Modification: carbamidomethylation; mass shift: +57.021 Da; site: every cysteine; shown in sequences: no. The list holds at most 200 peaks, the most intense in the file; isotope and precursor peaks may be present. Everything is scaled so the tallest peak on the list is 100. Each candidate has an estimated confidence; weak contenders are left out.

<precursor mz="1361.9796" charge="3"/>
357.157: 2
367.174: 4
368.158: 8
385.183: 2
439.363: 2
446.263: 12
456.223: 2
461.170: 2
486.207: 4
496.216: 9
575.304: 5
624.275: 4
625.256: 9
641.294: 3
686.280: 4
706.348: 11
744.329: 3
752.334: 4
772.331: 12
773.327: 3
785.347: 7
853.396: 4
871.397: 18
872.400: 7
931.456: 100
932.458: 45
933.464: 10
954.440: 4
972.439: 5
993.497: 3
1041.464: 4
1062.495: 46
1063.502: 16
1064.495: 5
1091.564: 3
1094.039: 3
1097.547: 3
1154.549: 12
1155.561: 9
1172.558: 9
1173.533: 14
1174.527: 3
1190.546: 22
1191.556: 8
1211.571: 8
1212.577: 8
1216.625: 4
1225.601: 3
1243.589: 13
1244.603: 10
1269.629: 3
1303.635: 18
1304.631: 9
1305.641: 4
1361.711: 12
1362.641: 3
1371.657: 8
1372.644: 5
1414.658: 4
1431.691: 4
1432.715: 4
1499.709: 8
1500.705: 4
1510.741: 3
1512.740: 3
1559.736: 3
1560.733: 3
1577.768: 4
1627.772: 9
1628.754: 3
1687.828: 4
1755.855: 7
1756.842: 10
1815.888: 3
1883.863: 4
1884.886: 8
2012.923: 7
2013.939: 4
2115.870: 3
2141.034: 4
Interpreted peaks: 357.16 = int(QMP), 367.17 = b3, 385.18 = int(QQQ), 446.26 = y4, 456.22 = int(AQQQ), 461.17 = int(MEAE), 496.22 = b4, 575.30 = y5, 625.26 = b5, 686.28 = int(PQMEAE), 706.35 = y6, 744.33 = a6, 772.33 = b6, 773.33 = b6 13C, 853.40 = b7-H2O, 871.40 = b7, 872.40 = b7 13C, 931.46 = y8, 932.46 = y8 13C, 933.46 = y8 13C2, 954.44 = b8-H2O, 972.44 = b8, 1041.46 = b9-H2O, 1062.50 = y9, 1063.50 = y9 13C, 1154.55 = b10-H2O, 1155.56 = b10-H2O 13C, 1172.56 = b10, 1173.53 = y10-NH3, 1174.53 = y10-NH3 13C, 1190.55 = y10, 1191.56 = y10 13C, 1225.60 = b11-H2O, 1243.59 = b11, 1244.60 = b11 13C, 1303.64 = y11, 1304.63 = y11 13C, 1305.64 = y11 13C2, 1371.66 = b12, 1414.66 = y12-NH3, 1431.69 = y12, 1499.71 = b13, 1500.71 = b13 13C, 1559.74 = y13, 1560.73 = y13 13C, 1627.77 = b14, 1687.83 = y14, 1755.86 = b15, 1815.89 = y15, 1884.89 = b16, 2012.92 = b17, 2013.94 = b17 13C
Proposed sequence: TQHEEFVTSLAQQQQQ[Deamidated]QQQQQQQLQMPQMEAEVK [very weak]; else TQHEEFVTSLAQQQQ[Deamidated]QQQQQQQQLQMPQMEAEVK [very weak]; else TQHEEFVTSLAQQQ[Deamidated]QQQQQQQQQLQMPQMEAEVK [very weak]; else TQHEEFVTSLAQQQQQQQQQQQQLQMPQMEAEVK picked at isotope +1 [very weak]
Measured neutral mass: 4082.917 Da

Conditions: Taxon: Homo sapiens. The protein sample was treated with trypsin for digestion. Fragmentation | HCD.